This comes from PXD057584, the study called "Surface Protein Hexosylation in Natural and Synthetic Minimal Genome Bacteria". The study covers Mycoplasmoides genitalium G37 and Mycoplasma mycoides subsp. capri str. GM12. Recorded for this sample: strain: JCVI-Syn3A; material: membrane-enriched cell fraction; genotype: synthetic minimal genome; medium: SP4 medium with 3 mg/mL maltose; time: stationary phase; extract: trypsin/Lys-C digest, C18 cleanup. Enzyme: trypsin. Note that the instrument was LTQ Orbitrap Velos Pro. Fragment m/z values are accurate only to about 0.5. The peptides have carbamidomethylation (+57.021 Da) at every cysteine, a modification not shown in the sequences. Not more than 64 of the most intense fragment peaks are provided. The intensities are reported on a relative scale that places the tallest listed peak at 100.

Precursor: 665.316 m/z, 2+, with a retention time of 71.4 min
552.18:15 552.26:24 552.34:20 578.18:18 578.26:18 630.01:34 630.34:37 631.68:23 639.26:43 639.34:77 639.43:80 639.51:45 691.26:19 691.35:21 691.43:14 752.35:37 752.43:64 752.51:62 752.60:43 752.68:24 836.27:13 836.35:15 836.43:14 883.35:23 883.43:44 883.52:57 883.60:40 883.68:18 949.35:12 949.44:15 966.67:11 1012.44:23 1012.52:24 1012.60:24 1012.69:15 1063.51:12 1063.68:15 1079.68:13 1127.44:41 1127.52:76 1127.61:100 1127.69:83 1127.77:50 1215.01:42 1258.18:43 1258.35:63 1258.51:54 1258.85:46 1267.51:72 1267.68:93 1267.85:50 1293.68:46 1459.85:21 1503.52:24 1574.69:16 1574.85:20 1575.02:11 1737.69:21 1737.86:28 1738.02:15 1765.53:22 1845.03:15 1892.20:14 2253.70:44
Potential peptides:
#1 TTDEMISYLEK - 90%
Modifications: none | Backbone bonds with an ion: 6 of 10 | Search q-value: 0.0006 | Source protein: Enolase (eno, Q6MTZ2) | Position in protein: 287-297 | Measured neutral mass: 1328.617 Da | Specificity: one end was not made by the enzyme | Residues the ladder does not order: Y8-K11
Assignments:
y(9): 1127.61
y(5): 639.43
y(6): 752.43
y(7): 883.52
y(4): 552.26
y(8): 1012.52
b(6): 691.35
b(5): 578.18